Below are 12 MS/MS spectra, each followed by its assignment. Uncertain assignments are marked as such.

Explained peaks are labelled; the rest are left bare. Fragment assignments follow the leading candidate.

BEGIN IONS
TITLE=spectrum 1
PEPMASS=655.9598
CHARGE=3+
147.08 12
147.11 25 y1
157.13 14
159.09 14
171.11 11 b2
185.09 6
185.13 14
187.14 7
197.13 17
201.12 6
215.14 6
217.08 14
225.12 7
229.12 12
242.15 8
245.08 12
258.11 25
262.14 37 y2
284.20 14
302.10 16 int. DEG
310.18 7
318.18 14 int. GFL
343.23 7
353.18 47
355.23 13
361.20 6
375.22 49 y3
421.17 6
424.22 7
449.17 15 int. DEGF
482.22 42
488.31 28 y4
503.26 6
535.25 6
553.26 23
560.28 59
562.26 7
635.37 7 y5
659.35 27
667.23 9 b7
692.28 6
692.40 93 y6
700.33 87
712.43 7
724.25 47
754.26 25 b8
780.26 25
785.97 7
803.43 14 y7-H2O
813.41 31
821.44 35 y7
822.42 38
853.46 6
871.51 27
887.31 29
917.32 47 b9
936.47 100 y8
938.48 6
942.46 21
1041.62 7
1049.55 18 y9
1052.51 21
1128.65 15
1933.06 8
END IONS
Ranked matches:
* LGGSLADSYLDEGFLLDK plus an iron(III) ion in place of three protons (+52.911 Da), site not determined, 0.90

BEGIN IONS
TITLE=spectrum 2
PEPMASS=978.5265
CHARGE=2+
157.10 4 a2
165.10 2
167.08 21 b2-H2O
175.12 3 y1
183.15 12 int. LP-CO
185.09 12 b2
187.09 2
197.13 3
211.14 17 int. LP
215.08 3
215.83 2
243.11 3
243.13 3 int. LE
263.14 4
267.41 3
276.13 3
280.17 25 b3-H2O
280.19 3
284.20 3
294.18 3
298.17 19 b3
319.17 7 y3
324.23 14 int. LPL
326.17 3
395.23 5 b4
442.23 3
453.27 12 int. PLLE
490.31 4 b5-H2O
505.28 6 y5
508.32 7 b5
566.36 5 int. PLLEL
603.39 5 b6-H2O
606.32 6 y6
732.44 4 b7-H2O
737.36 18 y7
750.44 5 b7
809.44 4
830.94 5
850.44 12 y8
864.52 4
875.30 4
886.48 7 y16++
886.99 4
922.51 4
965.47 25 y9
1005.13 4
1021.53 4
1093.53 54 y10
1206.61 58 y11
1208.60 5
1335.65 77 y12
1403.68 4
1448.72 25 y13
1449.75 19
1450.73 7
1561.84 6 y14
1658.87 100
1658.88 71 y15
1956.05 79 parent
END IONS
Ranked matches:
* PSLPLLELQDIMTSVSGR, 0.99

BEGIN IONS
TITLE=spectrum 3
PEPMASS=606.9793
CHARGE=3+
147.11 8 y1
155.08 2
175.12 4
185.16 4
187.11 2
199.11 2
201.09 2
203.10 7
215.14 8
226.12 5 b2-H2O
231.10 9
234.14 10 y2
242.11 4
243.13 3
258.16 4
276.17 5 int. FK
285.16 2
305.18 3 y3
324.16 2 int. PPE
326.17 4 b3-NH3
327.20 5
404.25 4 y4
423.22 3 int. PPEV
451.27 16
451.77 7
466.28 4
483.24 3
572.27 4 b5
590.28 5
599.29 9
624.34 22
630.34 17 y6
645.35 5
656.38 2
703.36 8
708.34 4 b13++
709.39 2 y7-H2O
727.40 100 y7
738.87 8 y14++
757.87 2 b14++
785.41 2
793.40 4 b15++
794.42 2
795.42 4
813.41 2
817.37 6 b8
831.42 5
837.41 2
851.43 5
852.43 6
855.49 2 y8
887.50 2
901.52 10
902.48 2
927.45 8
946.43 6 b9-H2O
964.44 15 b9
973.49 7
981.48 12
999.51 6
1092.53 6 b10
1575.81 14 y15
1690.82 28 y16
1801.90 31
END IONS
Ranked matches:
* KDVNDTGSFKPPEVASK, 0.99

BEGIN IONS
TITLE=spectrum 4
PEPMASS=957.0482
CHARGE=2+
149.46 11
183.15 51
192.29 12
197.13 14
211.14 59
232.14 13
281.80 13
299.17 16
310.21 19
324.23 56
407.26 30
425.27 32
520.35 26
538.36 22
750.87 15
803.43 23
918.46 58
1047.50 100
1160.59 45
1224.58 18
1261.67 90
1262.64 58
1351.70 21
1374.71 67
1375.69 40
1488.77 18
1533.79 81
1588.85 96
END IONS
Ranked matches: none found

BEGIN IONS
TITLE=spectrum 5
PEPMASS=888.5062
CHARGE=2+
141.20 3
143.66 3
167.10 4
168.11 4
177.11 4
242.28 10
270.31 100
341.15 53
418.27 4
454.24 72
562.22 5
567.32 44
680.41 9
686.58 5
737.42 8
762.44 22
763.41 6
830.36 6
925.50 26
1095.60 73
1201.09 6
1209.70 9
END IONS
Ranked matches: no reliable match

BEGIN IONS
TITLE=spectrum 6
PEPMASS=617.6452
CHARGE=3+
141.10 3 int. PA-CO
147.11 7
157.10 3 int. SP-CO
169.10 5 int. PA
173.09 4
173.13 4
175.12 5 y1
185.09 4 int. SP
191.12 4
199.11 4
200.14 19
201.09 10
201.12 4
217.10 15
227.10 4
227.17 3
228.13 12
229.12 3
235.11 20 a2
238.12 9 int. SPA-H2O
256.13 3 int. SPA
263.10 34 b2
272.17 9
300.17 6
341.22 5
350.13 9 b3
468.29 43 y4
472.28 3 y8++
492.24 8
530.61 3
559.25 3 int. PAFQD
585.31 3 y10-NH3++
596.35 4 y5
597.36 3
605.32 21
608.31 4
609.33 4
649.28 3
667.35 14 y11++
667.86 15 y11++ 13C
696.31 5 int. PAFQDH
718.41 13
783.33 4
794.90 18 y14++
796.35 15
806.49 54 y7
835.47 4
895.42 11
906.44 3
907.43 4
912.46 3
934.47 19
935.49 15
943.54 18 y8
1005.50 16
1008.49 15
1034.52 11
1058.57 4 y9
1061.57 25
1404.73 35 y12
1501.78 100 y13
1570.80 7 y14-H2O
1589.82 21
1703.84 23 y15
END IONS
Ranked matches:
* FDSPAFQDHPLQPPVR, 0.99

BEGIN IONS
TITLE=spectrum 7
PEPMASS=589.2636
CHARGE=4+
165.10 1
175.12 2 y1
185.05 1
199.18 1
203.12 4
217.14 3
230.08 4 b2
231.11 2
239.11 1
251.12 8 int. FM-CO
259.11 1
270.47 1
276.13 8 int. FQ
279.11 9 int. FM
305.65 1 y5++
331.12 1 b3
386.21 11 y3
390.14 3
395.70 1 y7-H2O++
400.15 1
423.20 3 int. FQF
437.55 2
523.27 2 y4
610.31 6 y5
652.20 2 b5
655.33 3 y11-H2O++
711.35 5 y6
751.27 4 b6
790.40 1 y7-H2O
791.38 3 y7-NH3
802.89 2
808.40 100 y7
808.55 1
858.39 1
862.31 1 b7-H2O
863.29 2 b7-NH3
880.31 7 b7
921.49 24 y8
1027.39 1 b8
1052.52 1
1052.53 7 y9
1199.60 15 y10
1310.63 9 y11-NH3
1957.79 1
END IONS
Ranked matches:
* DNTC(cys)VVEFQFMLPTSHPNR, 0.90

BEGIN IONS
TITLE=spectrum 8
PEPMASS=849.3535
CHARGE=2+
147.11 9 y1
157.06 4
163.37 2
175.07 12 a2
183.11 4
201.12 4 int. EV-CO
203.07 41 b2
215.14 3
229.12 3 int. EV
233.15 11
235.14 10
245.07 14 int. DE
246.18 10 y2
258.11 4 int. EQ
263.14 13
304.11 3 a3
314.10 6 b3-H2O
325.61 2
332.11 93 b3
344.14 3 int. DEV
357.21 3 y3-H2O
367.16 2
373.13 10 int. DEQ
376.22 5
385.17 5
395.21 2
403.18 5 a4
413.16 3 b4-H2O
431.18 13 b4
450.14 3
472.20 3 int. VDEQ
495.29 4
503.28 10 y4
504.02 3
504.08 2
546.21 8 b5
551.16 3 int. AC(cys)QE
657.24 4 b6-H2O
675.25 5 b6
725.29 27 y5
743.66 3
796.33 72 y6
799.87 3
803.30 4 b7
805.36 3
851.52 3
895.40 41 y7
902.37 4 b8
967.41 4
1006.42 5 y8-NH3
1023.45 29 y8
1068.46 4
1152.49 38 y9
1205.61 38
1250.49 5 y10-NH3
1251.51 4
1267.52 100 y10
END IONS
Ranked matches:
* SDEVDEQVAC(cys)QEVK, 0.90

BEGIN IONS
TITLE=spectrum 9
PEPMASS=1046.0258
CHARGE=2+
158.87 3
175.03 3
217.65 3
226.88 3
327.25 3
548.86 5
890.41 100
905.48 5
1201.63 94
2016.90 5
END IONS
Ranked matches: unidentified

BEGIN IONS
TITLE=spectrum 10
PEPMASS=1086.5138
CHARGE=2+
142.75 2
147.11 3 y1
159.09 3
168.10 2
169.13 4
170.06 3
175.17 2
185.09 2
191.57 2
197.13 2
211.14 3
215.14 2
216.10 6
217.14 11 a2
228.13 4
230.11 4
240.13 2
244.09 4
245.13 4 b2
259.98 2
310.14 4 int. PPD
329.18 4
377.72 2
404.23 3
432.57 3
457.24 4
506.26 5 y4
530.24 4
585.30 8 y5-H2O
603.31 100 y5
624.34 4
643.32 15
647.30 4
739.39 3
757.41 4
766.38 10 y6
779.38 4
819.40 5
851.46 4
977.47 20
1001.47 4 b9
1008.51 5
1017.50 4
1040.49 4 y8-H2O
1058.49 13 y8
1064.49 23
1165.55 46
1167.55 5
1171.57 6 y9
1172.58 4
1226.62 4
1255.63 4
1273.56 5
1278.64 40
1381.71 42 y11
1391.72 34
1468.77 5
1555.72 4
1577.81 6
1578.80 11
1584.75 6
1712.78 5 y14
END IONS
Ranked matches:
* LMTNEDSPIIEYYPPDFK, 0.99

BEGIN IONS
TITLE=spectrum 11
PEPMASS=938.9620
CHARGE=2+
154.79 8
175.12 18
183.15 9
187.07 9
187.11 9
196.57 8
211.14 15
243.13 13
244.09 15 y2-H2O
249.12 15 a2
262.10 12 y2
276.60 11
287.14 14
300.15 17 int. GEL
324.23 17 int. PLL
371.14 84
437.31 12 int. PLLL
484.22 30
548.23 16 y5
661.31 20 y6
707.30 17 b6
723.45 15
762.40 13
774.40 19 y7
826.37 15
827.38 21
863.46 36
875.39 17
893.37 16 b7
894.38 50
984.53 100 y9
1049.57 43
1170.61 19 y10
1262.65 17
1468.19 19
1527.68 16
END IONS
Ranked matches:
* EFMGELWPLLLSAQEN, 0.90

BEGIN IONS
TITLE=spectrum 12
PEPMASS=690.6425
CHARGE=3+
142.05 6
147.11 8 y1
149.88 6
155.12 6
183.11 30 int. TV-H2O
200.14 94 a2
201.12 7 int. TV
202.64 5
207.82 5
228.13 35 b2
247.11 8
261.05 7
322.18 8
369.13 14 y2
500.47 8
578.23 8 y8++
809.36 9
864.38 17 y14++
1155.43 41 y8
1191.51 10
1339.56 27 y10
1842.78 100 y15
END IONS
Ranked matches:
* NLDSTTVAIHDEEIYC(cys)K, 0.40

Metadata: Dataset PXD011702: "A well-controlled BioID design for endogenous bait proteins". Source organism: Homo sapiens. Enzyme: trypsin. The measurements were made on Q Exactive. Where isotope peaks gave a fragment's charge, it was converted to its singly charged m/z.